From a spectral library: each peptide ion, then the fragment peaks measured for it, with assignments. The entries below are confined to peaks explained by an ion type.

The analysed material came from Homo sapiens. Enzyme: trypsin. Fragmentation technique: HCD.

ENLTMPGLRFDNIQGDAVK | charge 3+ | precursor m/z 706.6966
101.072	6	imm Q
102.056	5	a1
104.054	3	imm M
120.082	12	imm F
129.103	13	y1-18
130.087	12	y1-17
147.113	20	y1
155.083	4	int PG
187.072	3	int DA
187.145	3	int LT-28
197.130	5	int LT-18
215.140	5	int LT
216.099	4	a2
226.083	20	b2-18
228.135	3	int NL
244.094	35	b2
246.182	7	y2
317.220	10	y3
339.168	8	b3-18
357.178	4	b3
440.216	21	b4-18
489.270	7	y5
617.327	4	y6
716.886	5	y13^2
756.407	3	y14-18^2
756.901	6	y14-17^2
765.411	100	y14^2
821.923	3	y15-18^2
830.932	24	y15^2
844.457	6	y8
881.456	32	y16^2
937.998	13	y17^2
Certainty: near certain

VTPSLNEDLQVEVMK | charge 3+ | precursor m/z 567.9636
101.071	17	imm Q
102.055	22	imm E
129.102	39	y1-18
130.086	22	y1-17
147.113	54	y1
173.128	76	a2
183.113	12	b2-18
201.123	100	b2
278.153	32	y2
280.165	15	b3-18
298.176	6	b3
328.185	6	int VEV
357.177	13	int LNE
358.192	18	y6-18^2
367.198	6	y6^2
377.222	22	y3
412.219	17	int PSLN
506.265	30	y4
541.262	18	int PSLNE
605.333	76	y5
656.288	57	int PSLNED
715.382	6	y6-18
716.371	26	y6-17
733.391	42	y6
751.382	30	y13^2
846.476	18	y7
856.409	10	b8
961.497	15	y8
Certainty: near certain

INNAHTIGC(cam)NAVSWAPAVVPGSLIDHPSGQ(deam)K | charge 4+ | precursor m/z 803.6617
129.103	9	y1-18
130.066	17	y2-17^2
133.044	7	imm C(cam)
141.103	13	int AP-28
147.114	7	y1
159.093	37	imm W
169.098	55	int AP
187.109	6	int VS
215.140	5	int TI
228.136	6	b2
240.135	8	int APA
246.125	6	int SW-28
268.167	100	int PAV
274.121	17	int SW
339.204	11	int APAV
345.159	9	int SWA
367.236	47	int PAVV
517.265	18	y5
534.956	16	y16^3
535.292	21	y16^3 isotope
539.747	5	b10-17^2
548.253	14	b10^2
575.266	11	b11-17^2
583.775	36	b11^2
618.819	47	y12^2
633.318	5	b12^2
651.321	5	b6
654.320	22	y6
668.347	14	y13^2
676.822	6	b13^2
760.858	6	b14-18^2
764.401	7	b7
769.348	5	y7
796.372	7	b15-18^2
801.934	62	y16^2
837.451	9	y17^2
981.453	6	b9
1139.551	5	y11
1166.536	9	b11
1236.630	90	y12
1265.592	9	b12
1335.700	11	y13
Certainty: near certain

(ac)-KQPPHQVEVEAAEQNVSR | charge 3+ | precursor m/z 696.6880
143.118	10	a1
175.119	17	y1
262.150	8	y2
282.144	11	b2-17
299.171	55	b2
379.700	11	b6^2
460.228	6	int QPPH
475.261	10	y4
493.756	17	b8^2
543.290	8	b9^2
559.302	6	int PPHQV
603.319	23	y5
607.813	12	b10^2
630.336	5	b5
643.334	5	b11^2
643.837	6	b11^2 isotope
688.341	18	int PPHQVE
732.360	30	y6
798.391	14	y14^2
803.400	36	y7
846.920	5	y15^2
874.437	37	y8
886.440	7	y16-18^2
886.932	11	y16-17^2
895.443	100	y16^2
986.510	12	b8
1003.479	27	y9
1102.549	14	y10
1231.589	12	y11
1330.662	9	y12
Certainty: near certain

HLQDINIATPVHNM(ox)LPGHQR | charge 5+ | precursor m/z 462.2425
223.155	8	a2
251.150	25	b2
297.659	10	y5^2
361.199	12	b3-18
379.209	13	b3
434.556	20	y11^3
468.241	11	y12^3
494.236	100	b4
497.259	8	y4
553.270	23	y9^2
594.310	57	y5
607.319	26	b5
619.330	8	y11-64^2
651.330	40	y11^2
701.855	9	y12^2
721.362	43	b6
737.372	12	y13^2
968.475	7	y8
Certainty: near certain